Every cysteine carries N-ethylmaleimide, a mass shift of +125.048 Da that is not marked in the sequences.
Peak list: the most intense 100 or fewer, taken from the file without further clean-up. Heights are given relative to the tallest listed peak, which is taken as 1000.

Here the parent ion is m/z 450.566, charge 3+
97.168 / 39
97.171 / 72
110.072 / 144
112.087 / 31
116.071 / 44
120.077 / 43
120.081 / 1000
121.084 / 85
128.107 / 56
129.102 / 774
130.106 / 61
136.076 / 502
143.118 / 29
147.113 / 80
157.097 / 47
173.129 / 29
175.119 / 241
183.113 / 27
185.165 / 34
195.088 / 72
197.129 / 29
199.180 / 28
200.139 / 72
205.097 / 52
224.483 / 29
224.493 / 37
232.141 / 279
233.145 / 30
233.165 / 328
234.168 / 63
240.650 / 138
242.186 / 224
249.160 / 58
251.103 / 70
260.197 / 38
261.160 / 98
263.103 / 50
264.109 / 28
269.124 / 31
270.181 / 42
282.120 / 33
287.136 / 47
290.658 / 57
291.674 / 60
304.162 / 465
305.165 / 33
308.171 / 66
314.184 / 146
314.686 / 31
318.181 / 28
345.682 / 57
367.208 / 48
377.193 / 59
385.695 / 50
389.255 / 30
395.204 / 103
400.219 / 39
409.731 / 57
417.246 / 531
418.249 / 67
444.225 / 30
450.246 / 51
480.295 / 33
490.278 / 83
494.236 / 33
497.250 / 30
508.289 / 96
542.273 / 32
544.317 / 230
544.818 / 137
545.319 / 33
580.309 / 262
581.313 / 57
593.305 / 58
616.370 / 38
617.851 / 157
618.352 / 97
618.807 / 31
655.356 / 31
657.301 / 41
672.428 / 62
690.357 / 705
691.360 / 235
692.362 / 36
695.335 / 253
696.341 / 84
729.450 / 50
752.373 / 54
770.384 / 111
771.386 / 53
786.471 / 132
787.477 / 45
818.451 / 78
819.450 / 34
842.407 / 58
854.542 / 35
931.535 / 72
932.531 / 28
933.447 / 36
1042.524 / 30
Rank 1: IGHSIFDYIER (0.99)
Molecular formula: C62H92N16O18 | Theoretical neutral mass: 1348.6776 Da | Cleavages seen: 9 of 10 | Species: Drosophila melanogaster | Observed mass: 1348.676 Da | Residues the ladder does not order: G2-H3
Fragment ions: 110.072 [H immonium] | 112.087 [R-NH3 immonium] | 120.081 [F immonium] | 121.084 [F immonium iso1] | 136.076 [Y immonium] | 143.118 [a2] | 175.119 [y1] | 195.088 [int(GH)] | 263.103 [int(FD)] | 264.109 [int(GHS-H2O)] | 282.120 [int(GHS)] | 287.136 [y2-NH3] | 290.658 [y4(2+)] | 304.162 [y2] | 305.165 [y2 iso1] | 308.171 [b3] | 367.208 [a4] | 377.193 [b4-H2O] | 385.695 [b7(2+)] | 395.204 [b4] | 400.219 [y3-NH3] | 417.246 [y3] | 418.249 [y3 iso1] | 480.295 [a5] | 490.278 [b5-H2O] | 508.289 [b5] | 580.309 [y4] | 581.313 [y4 iso1] | 618.807 [y10(2+)] | 655.356 [b6] | 695.335 [y5] | 696.341 [y5 iso1] | 752.373 [b7-H2O] | 770.384 [b7] | 771.386 [b7 iso1] | 842.407 [y6] | 933.447 [b8] | 1042.524 [y8]
Another precursor seems to contribute: IFGVLKPVFDGR (3+, m/z 449.93): 232.141 [y2] | 261.160 [b2] | 318.181 [b3] | 494.236 [y4] | 593.305 [y5] | 690.357 [y6] | 818.451 [y7] | 931.535 [y8]

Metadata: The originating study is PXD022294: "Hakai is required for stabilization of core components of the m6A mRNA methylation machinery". In terms of species, the sample is from Drosophila melanogaster. Experimental condition: strain: S2R+; material: cells; genotype: control knockdown (lacZ dsRNA). Digested with trypsin. Acquired on Q Exactive Plus with HCD.